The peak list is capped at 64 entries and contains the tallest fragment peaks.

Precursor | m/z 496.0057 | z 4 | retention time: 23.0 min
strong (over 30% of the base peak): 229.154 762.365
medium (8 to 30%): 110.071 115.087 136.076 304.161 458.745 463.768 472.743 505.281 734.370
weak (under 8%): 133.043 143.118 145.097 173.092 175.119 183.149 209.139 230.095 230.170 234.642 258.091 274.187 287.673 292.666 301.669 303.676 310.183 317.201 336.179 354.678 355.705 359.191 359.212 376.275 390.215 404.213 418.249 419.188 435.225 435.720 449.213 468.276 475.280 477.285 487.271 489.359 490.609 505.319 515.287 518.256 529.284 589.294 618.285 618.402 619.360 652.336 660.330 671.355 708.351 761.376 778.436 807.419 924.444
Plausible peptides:
#1 (tmt)-EHPDVHIYTAAVDER | 99%
Modifications: a TMT 6/10/11-plex tag on the N-terminus | Formula: C84[13C]4H134N23[15N]O28 | Precursor mass error: +1.7 ppm | Source protein: Uracil phosphoribosyltransferase (upp, A0A6P1ZEZ9) | Species: Oceanidesulfovibrio marinus | Neutral mass: 1979.994 Da
Peak assignments: 175.12 is y1+, 304.16 is y2+, 419.19 is y3+, 518.26 is y4+, 589.29 is y5+, 660.33 is y6+, 761.38 is y7+, 924.44 is y8+, 359.21 is b1+, 708.35 is b4+, 354.68 is b4++, 807.42 is b5+, 404.21 is b5++, 472.74 is b6++, 529.28 is b7++, 734.37 is y13-H2O++, 652.34 is b9-H2O++, 468.28 is a2+, 449.21 is int HPDV, 110.07 is imm(H), 136.08 is imm(Y), 230.17 is cleaved tag

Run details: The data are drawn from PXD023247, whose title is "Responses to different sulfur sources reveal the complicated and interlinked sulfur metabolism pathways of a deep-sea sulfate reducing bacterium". Biological source: Oceanidesulfovibrio marinus. Digested with trypsin. The measurements used Q Exactive Plus as the mass spectrometer and HCD for fragmentation.